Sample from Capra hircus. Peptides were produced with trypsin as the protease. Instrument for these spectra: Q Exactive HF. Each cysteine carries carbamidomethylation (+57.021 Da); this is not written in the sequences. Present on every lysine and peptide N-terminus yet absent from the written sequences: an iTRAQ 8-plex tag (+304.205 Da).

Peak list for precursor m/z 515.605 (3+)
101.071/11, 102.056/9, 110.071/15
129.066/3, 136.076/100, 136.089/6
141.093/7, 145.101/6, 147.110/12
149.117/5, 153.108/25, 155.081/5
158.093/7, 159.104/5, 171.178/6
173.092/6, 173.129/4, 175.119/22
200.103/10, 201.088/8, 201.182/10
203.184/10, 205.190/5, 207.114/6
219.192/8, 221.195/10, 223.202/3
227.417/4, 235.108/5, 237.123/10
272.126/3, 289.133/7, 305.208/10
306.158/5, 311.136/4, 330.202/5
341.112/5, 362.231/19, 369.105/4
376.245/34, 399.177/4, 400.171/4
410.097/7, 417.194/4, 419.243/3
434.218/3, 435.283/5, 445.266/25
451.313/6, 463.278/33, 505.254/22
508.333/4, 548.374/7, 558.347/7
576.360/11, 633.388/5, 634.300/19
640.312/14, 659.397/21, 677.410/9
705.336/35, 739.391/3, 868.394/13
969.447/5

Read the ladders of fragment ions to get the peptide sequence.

For the precursor at m/z 515.605 in charge state 3+, the neutral mass is 1543.793 Da.

y ladder as read from the C-terminus, with water plus a proton (19.018) as the base:
y1 175.119: +156.101 = R
y2 306.158: +131.039 = M
y3 434.218: +128.060 = Q
y4 505.254: +71.036 = A
y5 634.300: +129.046 = E
y6 705.336: +71.036 = A
y7 868.394: +163.058 = Y
y8 969.447: +101.053 = T
Interval from the last y ion to the full peptide (MH+): 575.35 = a stretch of undetermined residues

The b-ion series, read from the N-terminus, with a start of 1.007 (one proton):
b1 376.245: +375.238 = A with the terminal +304.21
b2 463.278: +87.033 = S
b3 576.360: +113.082 = L/I
b4 677.410: +101.050 = T

Answer: the peptide is ASLTYAEAQMR, with calculated mass 1543.797 Da. Caveat: nothing in these steps tells L from I.

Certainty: 0.99
Identified fragments: 101.071 imm Q; 102.056 imm E; 136.076 imm Y; 158.093 y(1)-NH3; 173.092 int AE-CO; 175.119 y(1); 200.103 int AQ; 201.088 int AE; 207.114 int YA-CO; 235.108 int YA; 272.126 int AEA; 289.133 y(2)-NH3; 306.158 y(2); 376.245 b(1); 417.194 y(3)-NH3; 434.218 y(3); 435.283 a(2); 445.266 b(2)-H2O; 463.278 b(2); 505.254 y(4); 548.374 a(3); 558.347 b(3)-H2O; 576.360 b(3); 634.300 y(5); 659.397 b(4)-H2O; 677.410 b(4); 705.336 y(6); 868.394 y(7); 969.447 y(8)